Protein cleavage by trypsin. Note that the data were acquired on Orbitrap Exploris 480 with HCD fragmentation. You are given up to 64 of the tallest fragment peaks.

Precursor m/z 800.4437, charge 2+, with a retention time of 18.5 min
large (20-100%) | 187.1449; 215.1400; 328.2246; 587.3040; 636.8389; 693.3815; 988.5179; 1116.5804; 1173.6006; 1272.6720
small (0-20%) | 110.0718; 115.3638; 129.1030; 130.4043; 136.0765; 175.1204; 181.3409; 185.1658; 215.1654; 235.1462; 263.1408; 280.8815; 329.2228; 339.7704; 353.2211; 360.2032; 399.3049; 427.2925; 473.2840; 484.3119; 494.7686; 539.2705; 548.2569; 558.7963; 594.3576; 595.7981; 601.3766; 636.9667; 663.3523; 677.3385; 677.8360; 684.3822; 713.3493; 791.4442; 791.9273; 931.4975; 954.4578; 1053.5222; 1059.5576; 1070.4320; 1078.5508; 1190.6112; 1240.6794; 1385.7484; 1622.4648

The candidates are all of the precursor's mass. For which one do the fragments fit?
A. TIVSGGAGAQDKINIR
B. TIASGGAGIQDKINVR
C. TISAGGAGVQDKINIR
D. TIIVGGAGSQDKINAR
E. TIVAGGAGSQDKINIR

Which one? D, TIIVGGAGSQDKINAR. How many b and y ions does each candidate match? 4 for A, 4 for B, 4 for C, 20 for D and 4 for E.

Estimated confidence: 90%
Peak assignments: 175.12 y1; 360.20 y3; 473.28 y4; 601.38 y5; 931.50 y8; 988.52 y9; 494.77 y9^2+; 1059.56 y10; 1116.58 y11; 558.80 y11^2+; 1173.60 y12; 587.30 y12^2+; 1272.67 y13; 636.84 y13^2+; 1385.75 y14; 693.38 y14^2+; 215.14 b2; 328.22 b3; 427.29 b4; 484.31 b5; 684.38 y14-18^2+; 594.36 b7-18; 187.14 a2; 791.44 prec-18^2+; 791.93 prec-17^2+